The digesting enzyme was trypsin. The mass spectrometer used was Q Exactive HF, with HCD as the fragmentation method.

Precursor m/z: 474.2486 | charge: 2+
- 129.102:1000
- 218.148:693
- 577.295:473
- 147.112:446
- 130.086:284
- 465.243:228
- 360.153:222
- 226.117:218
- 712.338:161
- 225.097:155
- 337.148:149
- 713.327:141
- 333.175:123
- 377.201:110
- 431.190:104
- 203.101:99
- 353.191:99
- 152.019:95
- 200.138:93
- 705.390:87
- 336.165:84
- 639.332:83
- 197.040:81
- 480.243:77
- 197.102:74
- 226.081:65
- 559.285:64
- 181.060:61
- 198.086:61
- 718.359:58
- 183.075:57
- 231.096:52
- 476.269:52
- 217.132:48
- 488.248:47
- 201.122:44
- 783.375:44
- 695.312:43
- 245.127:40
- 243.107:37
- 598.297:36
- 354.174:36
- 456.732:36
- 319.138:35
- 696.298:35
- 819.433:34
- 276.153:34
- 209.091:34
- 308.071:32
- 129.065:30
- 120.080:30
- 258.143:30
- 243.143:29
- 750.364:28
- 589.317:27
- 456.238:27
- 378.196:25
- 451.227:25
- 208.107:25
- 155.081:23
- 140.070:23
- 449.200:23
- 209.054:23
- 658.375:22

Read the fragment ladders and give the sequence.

The uncharged mass of the precursor at m/z 474.2486 (2+) is 946.483 Da.

y ladder, starting at 19.018 for water plus a proton, read from the C-terminus:
y1 147.112: +128.094 = K
y2 218.148: +71.036 = A
y3 333.175: +115.027 = D
y4 480.243: +147.068 = F
y5 577.295: +97.052 = P
y6 705.390: +128.095 = K
y7 819.433: +114.043 = N
Subtracting the last y ion from MH+: 128.06 = Q

The matched sequence, QNKPFDAK, has a theoretical mass of 946.487 Da.

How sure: confident
Fragment annotation: 120.08 [Imm-F]; 129.10 [y1-H2O]; 130.09 [y1-NH3]; 147.11 [y1]; 200.14 [y2-H2O]; 201.12 [y2-NH3]; 217.13 [PF-CO internal]; 218.15 [y2]; 225.10 [b2-H2O]; 226.08 [b2-NH3]; 226.12 [b4-NH3++]; 243.11 [b2]; 243.14 [NK internal]; 245.13 [PF internal]; 333.18 [y3]; 353.19 [b3-H2O]; 354.17 [b3-NH3]; 360.15 [PFD internal]; 431.19 [PFDA internal]; 451.23 [b4-NH3]; 465.24 [p-H2O++]; 480.24 [y4]; 488.25 [KPFD internal]; 559.29 [y5-H2O]; 577.30 [y5]; 598.30 [b5-NH3]; 705.39 [y6]; 712.34 [b6-H2O]; 713.33 [b6-NH3]; 783.38 [b7-H2O]; 819.43 [y7]